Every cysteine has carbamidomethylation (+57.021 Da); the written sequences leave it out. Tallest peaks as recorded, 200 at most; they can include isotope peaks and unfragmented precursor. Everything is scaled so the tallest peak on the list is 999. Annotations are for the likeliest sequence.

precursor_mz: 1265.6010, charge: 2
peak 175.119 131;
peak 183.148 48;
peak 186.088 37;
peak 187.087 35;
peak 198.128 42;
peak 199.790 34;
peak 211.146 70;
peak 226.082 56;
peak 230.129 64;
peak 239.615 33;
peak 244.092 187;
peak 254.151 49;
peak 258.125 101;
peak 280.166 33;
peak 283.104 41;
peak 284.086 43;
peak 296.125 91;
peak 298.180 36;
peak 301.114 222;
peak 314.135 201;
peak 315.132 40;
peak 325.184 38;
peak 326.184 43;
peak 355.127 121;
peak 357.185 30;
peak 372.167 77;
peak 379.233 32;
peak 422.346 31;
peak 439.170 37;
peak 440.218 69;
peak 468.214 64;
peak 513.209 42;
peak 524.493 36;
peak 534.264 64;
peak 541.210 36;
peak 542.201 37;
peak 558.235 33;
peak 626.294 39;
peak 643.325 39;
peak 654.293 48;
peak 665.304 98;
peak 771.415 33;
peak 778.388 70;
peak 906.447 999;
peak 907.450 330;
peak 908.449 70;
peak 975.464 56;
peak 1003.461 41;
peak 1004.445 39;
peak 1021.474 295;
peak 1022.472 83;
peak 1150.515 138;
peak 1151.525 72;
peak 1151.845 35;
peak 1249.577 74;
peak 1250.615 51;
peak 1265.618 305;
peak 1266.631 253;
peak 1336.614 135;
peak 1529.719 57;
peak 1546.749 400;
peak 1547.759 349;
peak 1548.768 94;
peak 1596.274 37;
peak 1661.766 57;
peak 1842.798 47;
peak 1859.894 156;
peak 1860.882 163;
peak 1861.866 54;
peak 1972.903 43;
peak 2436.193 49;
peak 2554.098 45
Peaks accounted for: 175.119 = y1, 534.264 = y5, 665.304 = y6, 778.388 = y7, 906.447 = y9, 1021.474 = y10, 1150.515 = y11, 1249.577 = y12, 1336.614 = y13, 1546.749 = y15, 1661.766 = y16, 1859.894 = y18, 258.125 = b2, 372.167 = b3, 558.235 = b5, 1003.461 = y10-H2O, 1004.445 = y10-NH3, 1529.719 = y15-NH3, 541.210 = b5-NH3, 654.293 = b6-NH3, 230.129 = a2, 183.148 = int. LP-CO, 186.088 = int. AN, 211.146 = int. LP, 226.082 = int. NE-H2O, 244.092 = int. NE, 283.104 = int. NEG-H2O, 296.125 = int. PTD-H2O, 301.114 = int. NEG, 314.135 = int. PTD, 315.132 = int. ANE, 907.450 = y9 isotope, 908.449 = y9 2nd isotope, 1022.472 = y10 isotope, 1151.525 = y11 isotope, 1547.759 = y15 isotope, 1548.768 = y15 2nd isotope, 1860.882 = y18 isotope
Interpretation: WANEGLPTDPLSVEN[Deamidated]GAIMSNASR
P(correct): 99%
Chemical formula: C107H168N30O39S; Calculated mass: 2529.1806 Da; Precursor mass error: +2.7 ppm; Explained intensity: 73%; Bonds covered: 15 of 23; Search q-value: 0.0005; Neutral mass: 2529.187 Da; Order not fixed by the main ion series: W1-A2, E4-G5, P7-T8, P10-L11, G16-A17, S20-S23

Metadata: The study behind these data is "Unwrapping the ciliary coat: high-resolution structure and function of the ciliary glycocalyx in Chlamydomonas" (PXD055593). Origin (species): Chlamydomonas reinhardtii. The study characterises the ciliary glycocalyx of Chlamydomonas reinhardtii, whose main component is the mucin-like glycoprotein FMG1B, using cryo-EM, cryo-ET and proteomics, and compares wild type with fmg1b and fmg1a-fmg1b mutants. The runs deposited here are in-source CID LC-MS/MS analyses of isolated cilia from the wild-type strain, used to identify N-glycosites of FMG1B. Recorded for this sample: strain: M32; genotype: wild type; material: isolated cilia. The peptides result from digestion with trypsin. MS/MS on Q Exactive HF, fragmentation by HCD.